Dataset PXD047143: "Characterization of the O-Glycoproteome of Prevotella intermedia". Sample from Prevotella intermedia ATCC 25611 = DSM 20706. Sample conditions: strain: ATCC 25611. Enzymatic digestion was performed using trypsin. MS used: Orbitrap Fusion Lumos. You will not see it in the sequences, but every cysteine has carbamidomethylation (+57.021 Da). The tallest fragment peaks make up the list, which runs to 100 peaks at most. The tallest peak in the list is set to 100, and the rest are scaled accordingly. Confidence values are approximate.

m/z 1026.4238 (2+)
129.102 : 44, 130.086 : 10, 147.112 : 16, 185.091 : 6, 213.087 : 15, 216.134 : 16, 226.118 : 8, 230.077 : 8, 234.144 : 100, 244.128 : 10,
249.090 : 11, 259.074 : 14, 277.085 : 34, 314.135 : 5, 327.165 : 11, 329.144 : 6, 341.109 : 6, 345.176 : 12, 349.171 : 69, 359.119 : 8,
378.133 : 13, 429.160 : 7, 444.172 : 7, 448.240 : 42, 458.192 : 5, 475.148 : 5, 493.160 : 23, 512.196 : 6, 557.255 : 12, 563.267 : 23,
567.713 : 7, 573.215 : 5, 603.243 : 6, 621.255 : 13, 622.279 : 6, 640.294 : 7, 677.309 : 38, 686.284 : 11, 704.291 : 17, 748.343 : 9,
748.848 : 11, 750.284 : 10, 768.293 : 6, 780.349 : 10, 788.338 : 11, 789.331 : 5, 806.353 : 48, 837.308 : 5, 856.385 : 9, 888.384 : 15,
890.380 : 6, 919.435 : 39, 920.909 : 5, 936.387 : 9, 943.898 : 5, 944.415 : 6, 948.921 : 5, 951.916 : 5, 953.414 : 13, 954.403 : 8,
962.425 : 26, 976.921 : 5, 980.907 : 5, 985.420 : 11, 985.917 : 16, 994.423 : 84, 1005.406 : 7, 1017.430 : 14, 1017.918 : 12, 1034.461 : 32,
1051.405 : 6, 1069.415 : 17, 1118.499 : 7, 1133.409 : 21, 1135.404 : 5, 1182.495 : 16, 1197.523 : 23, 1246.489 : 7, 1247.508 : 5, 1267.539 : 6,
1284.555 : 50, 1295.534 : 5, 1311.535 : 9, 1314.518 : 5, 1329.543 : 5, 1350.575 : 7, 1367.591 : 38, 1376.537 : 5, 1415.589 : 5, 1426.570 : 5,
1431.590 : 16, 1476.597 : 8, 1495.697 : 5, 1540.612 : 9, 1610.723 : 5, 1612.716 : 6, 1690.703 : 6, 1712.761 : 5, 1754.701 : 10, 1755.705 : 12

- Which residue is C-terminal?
  Lysine (K)

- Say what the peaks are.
  y1-H2O (129.102) | y1-NH3 (130.086) | y1 (147.112) | b2-CH4SO (213.087) | y2-H2O (216.134) | ND internal (230.077) | y2 (234.144) | DK internal (244.128) | a2 (249.090) | b2-H2O (259.074) | b2 (277.085) | b3-CH4SO (314.135) | TDK-H2O internal (327.165) | NDV internal (329.144) | END-H2O internal (341.109) | TDK internal (345.176) | y3 (349.171) | END internal (359.119) | b3 (378.133) | b4-CH4SO (429.160) | NDVD internal (444.172) | y4 (448.240) | b4-H2O (475.148) | b4 (493.160) | b5-CH4SO (557.255) | y5 (563.267) | b5-H2O (603.243) | b5 (621.255) | y6 (677.309) | b6-CH4SO (704.291) | y13-CH4SO++ (748.343) | y13-CH4SO++ iso1 (748.848) | b6-H2O (750.284) | b6 (768.293) | y13++ (780.349) | y7-H2O (788.338) | y7-NH3 (789.331) | y7 (806.353) | b7-H2O (837.308) | y15-CH4SO++ (856.385) | y15++ (888.384) | y8 (919.435) | y16-H2O++ (943.898) | precursor-CH4SO++ (994.423) | precursor-NH3++ (1017.918) | y9 (1034.461) | b9-CH4SO (1069.415) | b9 (1133.409) | b10-CH4SO (1182.495) | y10 (1197.523) | b10 (1246.489) | y11-NH3 (1267.539) | y11 (1284.555) | b11-CH4SO (1311.535) | y12-CH4SO (1367.591) | y12 (1431.590) | y13-CH4SO (1495.697) | b13-CH4SO (1540.612) | y14-CH4SO (1610.723) | b15-CH4SO (1754.701) | b15-CH4SO iso1 (1755.705)

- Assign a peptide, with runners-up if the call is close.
  M[Oxidation]ETDKM[Oxidation]SYDIENDVDSK
Confidence: confident, 99%

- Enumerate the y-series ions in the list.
  y1, y2, y3, y4, y5, y6, y7, y8, y9, y10, y11, y12, y13 and y15.

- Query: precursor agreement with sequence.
  Theoretical m/z 1026.4246; mass error -0.8 ppm.

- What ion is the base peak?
  m/z 234.144 is identified as y2, representing the last 2 residues (SK), charge 1+.